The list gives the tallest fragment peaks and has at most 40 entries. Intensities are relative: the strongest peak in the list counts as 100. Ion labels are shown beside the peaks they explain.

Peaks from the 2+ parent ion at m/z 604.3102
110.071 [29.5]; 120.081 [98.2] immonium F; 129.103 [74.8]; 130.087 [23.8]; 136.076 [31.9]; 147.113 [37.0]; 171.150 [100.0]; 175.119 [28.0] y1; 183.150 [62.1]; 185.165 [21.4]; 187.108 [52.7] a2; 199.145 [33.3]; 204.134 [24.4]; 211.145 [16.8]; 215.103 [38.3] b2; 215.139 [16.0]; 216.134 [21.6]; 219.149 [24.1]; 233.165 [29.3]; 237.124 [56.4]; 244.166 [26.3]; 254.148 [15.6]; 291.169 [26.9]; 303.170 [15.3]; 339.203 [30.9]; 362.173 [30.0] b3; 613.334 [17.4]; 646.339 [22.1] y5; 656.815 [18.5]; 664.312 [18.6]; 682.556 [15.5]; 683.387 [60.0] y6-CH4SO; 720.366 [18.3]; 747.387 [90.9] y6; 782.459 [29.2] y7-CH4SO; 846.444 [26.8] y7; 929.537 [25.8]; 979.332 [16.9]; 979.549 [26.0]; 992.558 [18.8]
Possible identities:
* DVFVTLNM[Oxidation]PR [99%]
Elemental formula: C53H86N14O16S | Cleavages seen: 5 of 9 | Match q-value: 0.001 | Protein match: Kinesin-like protein Klp10A (Klp10A, Q960Z0) | Protein positions: 400-409 | Species: Drosophila melanogaster | Neutral mass: 1206.606 Da | Residues the ladder does not order: D1-V2, L6-P9

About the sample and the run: The biological material was derived from Drosophila melanogaster. Conditions of this sample: strain: Schneider 2 (S2) cells; material: cultured cells; medium: Sf-900II serum-free medium. Protease for the digest: trypsin.